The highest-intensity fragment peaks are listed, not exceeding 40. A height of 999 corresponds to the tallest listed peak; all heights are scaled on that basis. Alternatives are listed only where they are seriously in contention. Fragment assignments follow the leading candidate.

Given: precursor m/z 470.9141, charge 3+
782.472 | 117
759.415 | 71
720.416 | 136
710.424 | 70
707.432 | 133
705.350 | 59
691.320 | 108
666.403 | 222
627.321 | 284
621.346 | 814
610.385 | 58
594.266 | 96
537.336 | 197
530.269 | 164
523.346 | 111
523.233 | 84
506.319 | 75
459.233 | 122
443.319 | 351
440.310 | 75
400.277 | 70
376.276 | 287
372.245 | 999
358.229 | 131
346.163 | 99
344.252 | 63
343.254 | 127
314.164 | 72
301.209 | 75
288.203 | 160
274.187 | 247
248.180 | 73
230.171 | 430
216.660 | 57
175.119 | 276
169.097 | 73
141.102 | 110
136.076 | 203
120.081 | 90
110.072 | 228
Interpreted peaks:
175.119	y1 +R
523.233	y4 +NSM[Oxidation]
594.266	y5 +A
691.320	y6 +P
346.163	y6^2
343.254	b1 +[TMT6plex]-L
506.319	b2 +Y
621.346	b3 +D
720.416	b4 +V
459.233	y4-CH4SO
530.269	y5-CH4SO
627.321	y6-CH4SO
314.164	y6-CH4SO^2
136.076	immonium Y
230.171	whole tag
Proposed peptide: [TMT6plex]-LYDVPANSM[Oxidation]R
Confidence in the match: 99%
Molecular formula: C58[13C]4H100N15[15N]O19S | Precursor error: +2.0 ppm | Intensity explained: 43% | Bond coverage: 7 of 9 | Order not shown by the fragments: N7-M9

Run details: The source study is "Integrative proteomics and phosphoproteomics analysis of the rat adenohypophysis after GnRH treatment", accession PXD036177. The sample analysed here came from Rattus norvegicus. Sample details: material: adenohypophysis; multiplexed conditions: negative control and GnRH (gonadorelin) treated. Proteolytic enzyme: trypsin. Data were collected with HCD fragmentation on Q Exactive HF.